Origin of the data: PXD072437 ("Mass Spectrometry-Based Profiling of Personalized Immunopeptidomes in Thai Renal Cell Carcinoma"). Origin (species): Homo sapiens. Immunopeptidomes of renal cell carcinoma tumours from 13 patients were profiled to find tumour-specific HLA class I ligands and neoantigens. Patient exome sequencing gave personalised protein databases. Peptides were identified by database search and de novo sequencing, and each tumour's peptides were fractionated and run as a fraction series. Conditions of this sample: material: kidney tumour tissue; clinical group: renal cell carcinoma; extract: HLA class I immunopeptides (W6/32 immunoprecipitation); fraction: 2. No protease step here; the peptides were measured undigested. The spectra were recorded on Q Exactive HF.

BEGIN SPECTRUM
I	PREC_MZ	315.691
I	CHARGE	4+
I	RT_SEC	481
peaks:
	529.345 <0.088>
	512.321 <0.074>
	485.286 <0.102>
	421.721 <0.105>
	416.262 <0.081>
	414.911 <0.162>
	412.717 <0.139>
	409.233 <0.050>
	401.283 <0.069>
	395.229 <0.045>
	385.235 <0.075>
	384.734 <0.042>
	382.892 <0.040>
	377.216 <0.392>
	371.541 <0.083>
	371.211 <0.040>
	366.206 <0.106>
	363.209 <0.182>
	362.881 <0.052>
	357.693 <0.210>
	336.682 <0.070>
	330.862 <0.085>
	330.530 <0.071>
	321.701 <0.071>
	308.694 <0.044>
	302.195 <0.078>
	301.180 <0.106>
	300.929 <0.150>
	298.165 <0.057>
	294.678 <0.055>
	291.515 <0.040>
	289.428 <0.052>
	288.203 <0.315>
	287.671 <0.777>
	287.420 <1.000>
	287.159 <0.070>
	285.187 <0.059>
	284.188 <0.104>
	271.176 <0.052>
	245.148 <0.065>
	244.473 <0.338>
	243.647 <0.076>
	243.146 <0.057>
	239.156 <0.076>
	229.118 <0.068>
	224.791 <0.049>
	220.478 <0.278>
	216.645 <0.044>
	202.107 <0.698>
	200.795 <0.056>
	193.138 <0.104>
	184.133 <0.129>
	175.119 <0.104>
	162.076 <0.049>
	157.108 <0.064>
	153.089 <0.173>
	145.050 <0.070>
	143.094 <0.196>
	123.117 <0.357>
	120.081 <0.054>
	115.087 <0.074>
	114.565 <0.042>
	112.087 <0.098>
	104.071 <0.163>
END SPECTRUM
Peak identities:
244.473 b5+++
288.203 y2
357.693 b5-NH3++
366.206 b5++
421.721 b6-NH3++
112.087 immonium R-NH3
529.345 y4
512.321 y4-NH3
287.159 b6+++
401.283 y3
157.108 b2++
120.081 immonium F
271.176 y2-NH3
308.694 b4++
ID: RRFRDQIRL
How sure: 95%
Modifications: none
Chemical formula: C54H94N22O13
Backbone bonds with an ion: 5 of 8
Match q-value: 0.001
Organism: Homo sapiens
Neutral mass: 1258.735 Da